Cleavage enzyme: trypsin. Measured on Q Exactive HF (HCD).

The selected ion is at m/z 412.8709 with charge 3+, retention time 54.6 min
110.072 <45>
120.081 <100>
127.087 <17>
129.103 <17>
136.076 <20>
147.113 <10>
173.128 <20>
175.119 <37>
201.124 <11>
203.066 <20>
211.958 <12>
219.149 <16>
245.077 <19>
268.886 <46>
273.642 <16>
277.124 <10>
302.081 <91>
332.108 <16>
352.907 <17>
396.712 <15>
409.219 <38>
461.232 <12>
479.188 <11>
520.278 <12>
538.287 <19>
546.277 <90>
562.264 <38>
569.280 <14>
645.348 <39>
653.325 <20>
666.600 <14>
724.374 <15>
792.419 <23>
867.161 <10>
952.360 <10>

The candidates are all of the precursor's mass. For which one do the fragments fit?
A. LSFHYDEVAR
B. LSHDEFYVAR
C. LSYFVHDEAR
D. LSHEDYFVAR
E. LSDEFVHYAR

LSDEFVHYAR, option E. Matched b and y ions: 3 for A, 3 for B, 3 for C, 3 for D and 10 for E.

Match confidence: almost certain
Annotated peaks: immonium F at 120.08 | y4 at 546.28 | immonium H at 110.07 | y5 at 645.35 | y9++ at 562.26 | y3 at 409.22 | y1 at 175.12 | y6 at 792.42 | int(SD) at 203.07 | immonium Y at 136.08 | a2 at 173.13 | int(DE) at 245.08 | y4++ at 273.64 | int(SDE) at 332.11 | y6++ at 396.71 | y7++ at 461.23 | b2 at 201.12